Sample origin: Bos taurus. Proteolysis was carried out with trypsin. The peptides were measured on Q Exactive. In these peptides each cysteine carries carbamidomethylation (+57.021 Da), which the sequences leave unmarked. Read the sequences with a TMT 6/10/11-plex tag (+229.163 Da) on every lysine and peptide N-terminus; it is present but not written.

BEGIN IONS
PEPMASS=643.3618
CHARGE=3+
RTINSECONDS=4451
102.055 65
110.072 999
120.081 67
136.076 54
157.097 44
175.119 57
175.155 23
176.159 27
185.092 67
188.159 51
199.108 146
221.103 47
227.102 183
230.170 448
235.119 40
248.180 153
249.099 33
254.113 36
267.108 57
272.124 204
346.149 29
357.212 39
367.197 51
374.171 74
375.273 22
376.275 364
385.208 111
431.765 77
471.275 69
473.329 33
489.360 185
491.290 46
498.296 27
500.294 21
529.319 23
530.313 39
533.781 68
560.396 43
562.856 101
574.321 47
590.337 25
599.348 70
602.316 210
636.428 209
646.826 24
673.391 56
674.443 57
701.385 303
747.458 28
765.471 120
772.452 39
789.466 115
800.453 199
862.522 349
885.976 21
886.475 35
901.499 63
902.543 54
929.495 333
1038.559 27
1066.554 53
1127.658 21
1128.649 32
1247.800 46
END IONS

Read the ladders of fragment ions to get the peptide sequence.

For the precursor at m/z 643.3618 in charge state 3+, the neutral mass is 1927.064 Da.

The y ions, taken from the C-terminus, build up from water plus a proton (19.018):
y1 376.275: +357.257 = K(+229.16)
y2 489.360: +113.085 = L/I
y3 636.428: +147.068 = F
y4 765.471: +129.043 = E
y5 862.522: +97.051 = P
MH+ - last y ion: 1065.55 = a gap (residues unknown)

b ions, from the N-terminus, starting at a proton (1.007):
b(n) 471.275: +470.268 = a gap (residues unknown)
b(n) 602.316: +131.041 = M
b(n) 701.385: +99.069 = V
b(n) 800.453: +99.068 = V
b(n) 929.495: +129.042 = E
b(n) 1066.554: +137.059 = H

So far the sequence reads <470.268>MVVEHPEFLK, with masses in place of the unread parts. L = Leu or Ile.

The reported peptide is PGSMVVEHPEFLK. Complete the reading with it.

The gap of 470.268 is [TMT6plex]-PGS, calculated 470.269.
The peptide's calculated mass is 1927.064 Da.

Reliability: very high
Identified fragments: 376.275 = y1+ +K; 489.360 = y2+ +L; 636.428 = y3+ +F; 765.471 = y4+ +E; 862.522 = y5+ +P; 431.765 = y5++; 500.294 = y6++ +H; 471.275 = b3+ +PGS; 602.316 = b4+ +M; 701.385 = b5+ +V; 800.453 = b6+ +V; 929.495 = b7+ +E; 1066.554 = b8+ +H; 533.781 = b8++; 646.826 = b10++ +PE; 747.458 = y4-H2O+; 491.290 = y6-H2O++; 574.321 = a4+; 673.391 = a5+; 772.452 = a6+; 901.499 = a7+; 1038.559 = a8+; 199.108 = internal PE-CO; 227.102 = internal PE; 235.119 = internal HP; 249.099 = internal EH-H2O; 267.108 = internal EH; 374.171 = internal PEF; 102.055 = E immonium; 110.072 = H immonium; 120.081 = F immonium; 230.170 = tag ion